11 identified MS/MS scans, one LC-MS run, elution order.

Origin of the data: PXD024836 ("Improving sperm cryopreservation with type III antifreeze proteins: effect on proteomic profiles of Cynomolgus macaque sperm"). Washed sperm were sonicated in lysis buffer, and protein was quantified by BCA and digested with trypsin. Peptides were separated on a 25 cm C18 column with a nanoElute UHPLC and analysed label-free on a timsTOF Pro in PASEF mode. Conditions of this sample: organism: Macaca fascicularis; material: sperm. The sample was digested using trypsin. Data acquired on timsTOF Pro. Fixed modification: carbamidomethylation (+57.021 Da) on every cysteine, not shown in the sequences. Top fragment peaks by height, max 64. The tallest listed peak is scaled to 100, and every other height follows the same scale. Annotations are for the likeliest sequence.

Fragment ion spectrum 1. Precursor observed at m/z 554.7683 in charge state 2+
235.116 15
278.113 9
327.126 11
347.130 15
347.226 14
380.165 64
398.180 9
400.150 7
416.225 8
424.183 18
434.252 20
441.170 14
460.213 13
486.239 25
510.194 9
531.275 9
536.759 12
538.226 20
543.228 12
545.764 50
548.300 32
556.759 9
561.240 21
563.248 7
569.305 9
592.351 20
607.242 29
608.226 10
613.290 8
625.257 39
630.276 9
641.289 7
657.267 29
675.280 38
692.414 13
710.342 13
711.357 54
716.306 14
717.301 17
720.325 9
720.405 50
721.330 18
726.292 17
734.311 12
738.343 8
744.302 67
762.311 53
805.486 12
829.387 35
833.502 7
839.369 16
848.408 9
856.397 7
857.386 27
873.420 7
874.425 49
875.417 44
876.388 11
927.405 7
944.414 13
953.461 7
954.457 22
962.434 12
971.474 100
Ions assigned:
- 347.226: y3
- 434.252: y4
- 548.300: y5
- 711.357: y6
- 874.425: y7
- 971.474: y8
- 486.239: y8++
- 235.116: b2
- 398.180: b3
- 561.240: b4
- 675.280: b5
- 762.311: b6
- 962.434: b8
- 531.275: y5-NH3
- 856.397: y7-H2O
- 953.461: y8-H2O
- 954.457: y8-NH3
- 380.165: b3-H2O
- 543.228: b4-H2O
- 657.267: b5-H2O
- 744.302: b6-H2O
- 857.386: b7-H2O
- 944.414: b8-H2O
- 545.764: precursor-H2O++
- 424.183: int(PYY)
- 441.170: int(YYN)
- 538.226: int(PYYN)
- 625.257: int(PYYNS)
- 738.343: int(PYYNSI)
Proposed peptides:
  HPYYNSISK	99%
Mods: none; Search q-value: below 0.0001; Observed mass: 1107.522 Da

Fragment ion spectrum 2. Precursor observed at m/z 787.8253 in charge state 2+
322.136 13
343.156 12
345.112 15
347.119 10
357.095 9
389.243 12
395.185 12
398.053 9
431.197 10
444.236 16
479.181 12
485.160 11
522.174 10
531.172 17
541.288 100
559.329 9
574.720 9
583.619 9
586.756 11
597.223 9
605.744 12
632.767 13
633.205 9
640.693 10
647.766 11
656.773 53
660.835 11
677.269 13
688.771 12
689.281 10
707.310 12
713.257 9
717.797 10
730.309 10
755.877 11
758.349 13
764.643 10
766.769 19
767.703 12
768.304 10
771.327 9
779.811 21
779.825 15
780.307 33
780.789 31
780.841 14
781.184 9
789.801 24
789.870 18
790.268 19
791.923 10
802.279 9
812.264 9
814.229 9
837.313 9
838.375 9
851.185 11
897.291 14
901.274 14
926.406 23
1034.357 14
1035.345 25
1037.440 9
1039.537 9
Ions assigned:
- 444.236: y4
- 541.288: y5
- 838.375: y7
- 656.773: y12++
- 730.309: y13++
- 897.291: b8
- 1034.357: b9
- 647.766: y12-H2O++
- 633.205: b6-NH3
- 322.136: a3
- 395.185: int(PPEA)
Proposed peptides:
  DFSGNESCHPPEAK	90%
Mods: only the fixed ones; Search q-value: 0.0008; Observed mass: 1573.636 Da

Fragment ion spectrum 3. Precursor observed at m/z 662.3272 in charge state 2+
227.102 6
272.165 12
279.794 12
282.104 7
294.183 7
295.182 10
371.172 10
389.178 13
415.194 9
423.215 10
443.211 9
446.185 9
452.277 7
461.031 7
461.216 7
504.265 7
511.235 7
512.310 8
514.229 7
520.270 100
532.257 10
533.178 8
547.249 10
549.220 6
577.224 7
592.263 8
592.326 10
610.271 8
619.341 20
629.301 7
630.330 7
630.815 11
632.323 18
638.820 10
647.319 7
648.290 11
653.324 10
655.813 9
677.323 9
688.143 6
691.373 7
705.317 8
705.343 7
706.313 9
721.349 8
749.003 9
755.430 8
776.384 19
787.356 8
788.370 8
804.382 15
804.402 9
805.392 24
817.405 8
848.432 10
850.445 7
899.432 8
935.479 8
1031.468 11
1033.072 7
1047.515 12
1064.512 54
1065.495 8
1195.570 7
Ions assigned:
- 294.183: y2
- 423.215: y3
- 520.270: y4
- 619.341: y5
- 848.432: y8
- 935.479: y9
- 1064.512: y10
- 1195.570: y11
- 389.178: b3
- 705.317: b7
- 804.402: b8
- 1047.515: y10-NH3
- 371.172: b3-H2O
- 787.356: b8-NH3
- 677.323: a7
- 653.324: precursor-H2O++
Proposed peptides:
  KMESTGAVPEFK	99%
Mods: none; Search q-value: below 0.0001; Observed mass: 1322.640 Da

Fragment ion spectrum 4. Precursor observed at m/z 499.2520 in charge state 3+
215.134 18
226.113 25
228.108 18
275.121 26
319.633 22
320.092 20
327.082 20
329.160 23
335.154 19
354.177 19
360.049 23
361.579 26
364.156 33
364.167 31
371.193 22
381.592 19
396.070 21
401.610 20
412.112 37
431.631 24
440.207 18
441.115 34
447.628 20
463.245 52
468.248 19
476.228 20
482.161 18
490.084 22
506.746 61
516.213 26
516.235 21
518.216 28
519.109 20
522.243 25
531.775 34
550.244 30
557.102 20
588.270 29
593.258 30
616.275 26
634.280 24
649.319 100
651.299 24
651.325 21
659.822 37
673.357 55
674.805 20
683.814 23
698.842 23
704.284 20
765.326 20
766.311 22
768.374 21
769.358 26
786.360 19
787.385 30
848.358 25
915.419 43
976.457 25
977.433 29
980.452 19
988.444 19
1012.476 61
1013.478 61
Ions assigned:
- 463.245: y4
- 649.319: y5
- 915.419: y7
- 1012.476: y8
- 506.746: y8++
- 371.193: b3
- 768.374: y6-H2O
- 769.358: y6-NH3
- 616.275: b10-NH3++
- 364.156: int(PEH)
- 765.326: int(PEHWTN)
- 1013.478: y8 iso1
Proposed peptides:
  LQELPEHWTNTK	90%
Mods: none; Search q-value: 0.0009; Observed mass: 1494.734 Da

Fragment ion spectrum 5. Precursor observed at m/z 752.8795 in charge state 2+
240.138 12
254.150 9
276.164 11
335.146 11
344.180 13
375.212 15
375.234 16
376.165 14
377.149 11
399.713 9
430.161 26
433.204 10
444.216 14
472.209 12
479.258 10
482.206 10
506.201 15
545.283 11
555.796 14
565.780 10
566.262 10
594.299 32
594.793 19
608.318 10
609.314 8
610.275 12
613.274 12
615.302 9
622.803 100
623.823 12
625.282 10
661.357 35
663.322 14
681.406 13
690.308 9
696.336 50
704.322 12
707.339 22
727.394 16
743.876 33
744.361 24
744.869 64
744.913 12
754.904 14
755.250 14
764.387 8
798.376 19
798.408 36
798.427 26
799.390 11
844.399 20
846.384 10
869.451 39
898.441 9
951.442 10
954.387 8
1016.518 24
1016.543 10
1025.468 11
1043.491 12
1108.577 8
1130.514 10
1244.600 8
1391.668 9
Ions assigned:
- 276.164: y2
- 375.234: y3
- 661.357: y6
- 798.427: y7
- 399.713: y7++
- 869.451: y8
- 1016.518: y9
- 565.780: y10++
- 594.299: y11++
- 1244.600: y12
- 622.803: y12++
- 1391.668: y13
- 696.336: y13++
- 707.339: b7
- 844.399: b8
- 1043.491: b10
- 1130.514: b11
- 615.302: b12++
- 472.209: b5-NH3
- 690.308: b7-NH3
- 743.876: precursor-H2O++
- 744.361: precursor-NH3++
Proposed peptides:
  LFGGNFAHQASVTR	99%
Mods: none; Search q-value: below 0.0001; Observed mass: 1503.744 Da

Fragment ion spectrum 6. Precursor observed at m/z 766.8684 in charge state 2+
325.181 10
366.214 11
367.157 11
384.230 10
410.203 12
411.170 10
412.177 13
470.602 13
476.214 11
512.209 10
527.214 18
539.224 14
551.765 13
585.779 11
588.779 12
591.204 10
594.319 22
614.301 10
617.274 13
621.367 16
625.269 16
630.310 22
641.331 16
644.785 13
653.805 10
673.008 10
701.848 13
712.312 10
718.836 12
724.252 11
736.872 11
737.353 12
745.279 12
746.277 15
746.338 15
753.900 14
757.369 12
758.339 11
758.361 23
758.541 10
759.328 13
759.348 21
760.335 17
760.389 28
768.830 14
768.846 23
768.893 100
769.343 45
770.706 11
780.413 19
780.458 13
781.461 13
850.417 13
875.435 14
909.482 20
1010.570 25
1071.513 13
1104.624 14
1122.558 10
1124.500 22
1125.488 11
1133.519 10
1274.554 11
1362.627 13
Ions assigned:
- 594.319: y5
- 780.413: y7
- 1122.558: y10
- 630.310: y11++
- 411.170: b3
- 625.269: b5
- 1124.500: b10
- 758.361: precursor-NH3++
Proposed peptides:
  SWHDVQVSNAYVK	90%
Mods: none; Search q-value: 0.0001; Observed mass: 1531.722 Da

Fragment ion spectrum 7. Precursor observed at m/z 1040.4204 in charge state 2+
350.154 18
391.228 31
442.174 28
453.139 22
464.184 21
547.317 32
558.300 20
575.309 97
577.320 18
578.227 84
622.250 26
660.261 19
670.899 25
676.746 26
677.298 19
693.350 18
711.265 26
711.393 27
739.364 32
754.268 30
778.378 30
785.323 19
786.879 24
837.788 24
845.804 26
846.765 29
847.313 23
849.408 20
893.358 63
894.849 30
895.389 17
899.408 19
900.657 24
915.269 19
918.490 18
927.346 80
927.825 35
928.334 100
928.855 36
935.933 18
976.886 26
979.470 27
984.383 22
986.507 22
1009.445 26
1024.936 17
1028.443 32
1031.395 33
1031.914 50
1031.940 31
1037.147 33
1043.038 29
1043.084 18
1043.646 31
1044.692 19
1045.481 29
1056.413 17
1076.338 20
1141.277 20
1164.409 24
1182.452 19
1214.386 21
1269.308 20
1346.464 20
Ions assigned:
- 464.184: y3
- 578.227: y4
- 677.298: y5
- 893.358: y7
- 1182.452: y9
- 845.804: y13++
- 927.346: y14++
- 575.309: b5
- 660.261: y5-NH3
- 1164.409: y9-H2O
- 1009.445: b8-H2O
- 547.317: a5
- 1031.395: precursor-H2O++
- 1031.914: precursor-NH3++
- 453.139: int(YCE)
Proposed peptides:
  LIYGQYCECDTVNCER	90%
Mods: only the fixed ones; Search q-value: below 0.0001; Observed mass: 2078.826 Da

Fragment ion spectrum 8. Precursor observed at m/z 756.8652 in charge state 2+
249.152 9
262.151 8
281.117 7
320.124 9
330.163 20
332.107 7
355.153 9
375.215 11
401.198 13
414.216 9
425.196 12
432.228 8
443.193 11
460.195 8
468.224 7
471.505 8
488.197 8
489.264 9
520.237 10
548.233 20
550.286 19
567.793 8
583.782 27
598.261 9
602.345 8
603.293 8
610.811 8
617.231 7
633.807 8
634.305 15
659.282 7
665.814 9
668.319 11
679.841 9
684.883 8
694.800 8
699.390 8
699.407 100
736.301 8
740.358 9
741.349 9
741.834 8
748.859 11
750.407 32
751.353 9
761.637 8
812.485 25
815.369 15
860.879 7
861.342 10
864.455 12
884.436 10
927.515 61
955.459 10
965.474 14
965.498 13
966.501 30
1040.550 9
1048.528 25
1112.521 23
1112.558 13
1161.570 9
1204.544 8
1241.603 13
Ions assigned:
- 550.286: y4
- 750.407: y6
- 864.455: y7
- 965.498: y8
- 1112.521: y9
- 330.163: b3
- 401.198: b4
- 548.233: b5
- 1048.528: y9-CH4SO
- 583.782: y10-NH3++
- 633.807: y11-H2O++
- 634.305: y11-NH3++
- 520.237: a5
Proposed peptides:
  DITAM[+15.9949]TNSLFIDR	90%
Mods: oxidation on M5; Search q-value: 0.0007; Observed mass: 1511.716 Da

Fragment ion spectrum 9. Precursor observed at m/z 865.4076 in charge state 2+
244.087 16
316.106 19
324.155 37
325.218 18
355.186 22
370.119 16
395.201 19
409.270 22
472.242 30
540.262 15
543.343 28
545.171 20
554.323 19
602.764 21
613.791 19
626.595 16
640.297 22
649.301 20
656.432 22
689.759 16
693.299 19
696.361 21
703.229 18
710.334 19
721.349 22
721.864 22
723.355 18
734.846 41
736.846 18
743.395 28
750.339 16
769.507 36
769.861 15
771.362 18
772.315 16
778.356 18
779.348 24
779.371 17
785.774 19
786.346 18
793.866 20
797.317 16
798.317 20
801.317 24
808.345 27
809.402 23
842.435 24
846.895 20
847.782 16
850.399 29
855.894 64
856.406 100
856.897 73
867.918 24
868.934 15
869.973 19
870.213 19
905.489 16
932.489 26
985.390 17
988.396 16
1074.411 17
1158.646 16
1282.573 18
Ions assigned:
- 543.343: y5
- 656.432: y6
- 769.507: y7
- 316.106: b3
- 703.229: b6
- 1074.411: b9
- 325.218: y3-H2O
- 856.406: precursor-H2O++
- 856.897: precursor-NH3++
Proposed peptides:
  GEEEEEEELITVVPK	90%
Mods: none; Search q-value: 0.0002; Observed mass: 1728.801 Da

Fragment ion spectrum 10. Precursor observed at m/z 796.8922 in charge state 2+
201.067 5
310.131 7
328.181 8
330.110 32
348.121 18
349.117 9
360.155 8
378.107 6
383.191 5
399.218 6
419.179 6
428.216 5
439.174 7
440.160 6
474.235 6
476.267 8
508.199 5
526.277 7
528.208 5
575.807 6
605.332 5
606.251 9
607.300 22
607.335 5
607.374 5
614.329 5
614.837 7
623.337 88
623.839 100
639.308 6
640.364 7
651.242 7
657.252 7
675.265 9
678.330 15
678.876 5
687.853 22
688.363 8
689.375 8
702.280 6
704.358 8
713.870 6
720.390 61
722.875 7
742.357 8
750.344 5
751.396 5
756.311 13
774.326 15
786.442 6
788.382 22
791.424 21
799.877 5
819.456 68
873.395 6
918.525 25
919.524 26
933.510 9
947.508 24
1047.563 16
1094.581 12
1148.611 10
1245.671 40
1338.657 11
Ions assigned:
- 476.267: y4
- 607.300: y5
- 720.390: y6
- 819.456: y7
- 918.525: y8
- 1047.563: y9
- 1148.611: y10
- 1245.671: y11
- 623.337: y11++
- 687.853: y12++
- 348.121: b3
- 675.265: b6
- 774.326: b7
- 873.395: b8
- 614.329: y11-H2O++
- 201.067: b2-H2O
- 330.110: b3-H2O
- 528.208: b5-H2O
- 657.252: b6-H2O
- 756.311: b7-H2O
- 788.382: precursor-NH3++
- 328.181: int(EVV)
- 360.155: int(IMD)
- 623.839: y11++ iso1
- 919.524: y8 iso1
Proposed peptides:
  MSEPTEVVIMDITK	99%
Mods: none; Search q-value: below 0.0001; Observed mass: 1591.770 Da

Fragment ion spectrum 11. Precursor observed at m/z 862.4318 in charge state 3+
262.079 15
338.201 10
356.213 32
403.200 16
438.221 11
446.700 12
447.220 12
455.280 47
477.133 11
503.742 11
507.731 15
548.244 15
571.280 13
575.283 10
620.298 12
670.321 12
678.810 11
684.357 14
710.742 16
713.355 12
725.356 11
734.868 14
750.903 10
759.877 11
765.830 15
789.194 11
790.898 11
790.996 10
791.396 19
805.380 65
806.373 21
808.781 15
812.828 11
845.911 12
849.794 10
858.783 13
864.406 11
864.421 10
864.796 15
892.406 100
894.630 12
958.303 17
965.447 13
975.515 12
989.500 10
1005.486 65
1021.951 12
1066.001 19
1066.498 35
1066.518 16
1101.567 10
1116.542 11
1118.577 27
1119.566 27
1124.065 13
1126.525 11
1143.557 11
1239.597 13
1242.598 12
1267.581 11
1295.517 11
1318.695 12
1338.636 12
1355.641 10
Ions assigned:
- 805.380: y6
- 403.200: y6++
- 892.406: y7
- 446.700: y7++
- 1005.486: y8
- 1118.577: y9
- 1318.695: y11
- 1066.001: y19++
- 356.213: b3
- 455.280: b4
- 1267.581: b12
- 1101.567: y9-NH3
- 338.201: b3-H2O
- 1239.597: a12
- 1066.498: y19++ iso1
Proposed peptides:
  ELIVPTEDPSGESLIISPEEFQR	90%
Mods: none; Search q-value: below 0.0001; Observed mass: 2584.274 Da